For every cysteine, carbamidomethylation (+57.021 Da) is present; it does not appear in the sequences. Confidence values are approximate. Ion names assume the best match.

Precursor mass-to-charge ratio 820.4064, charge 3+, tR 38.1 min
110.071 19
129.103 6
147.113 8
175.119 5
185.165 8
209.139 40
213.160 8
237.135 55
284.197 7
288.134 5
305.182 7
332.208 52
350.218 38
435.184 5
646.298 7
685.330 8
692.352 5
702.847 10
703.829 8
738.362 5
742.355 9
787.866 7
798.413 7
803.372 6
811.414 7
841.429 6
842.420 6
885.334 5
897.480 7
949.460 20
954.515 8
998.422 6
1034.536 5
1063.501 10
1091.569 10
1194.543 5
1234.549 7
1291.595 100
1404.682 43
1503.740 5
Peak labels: none made
Proposed peptide: none found
Precursor neutral mass: 2458.197 Da

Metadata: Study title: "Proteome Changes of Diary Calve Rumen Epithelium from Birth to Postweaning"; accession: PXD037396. The sample originates from Bos taurus. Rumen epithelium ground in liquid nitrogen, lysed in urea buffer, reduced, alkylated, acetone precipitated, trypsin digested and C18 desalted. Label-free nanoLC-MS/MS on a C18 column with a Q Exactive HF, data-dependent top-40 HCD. Sample details: strain: Holstein; material: rumen epithelium. Proteins were subjected to digestion with trypsin. Fragmentation: HCD; instrument: Q Exactive HF.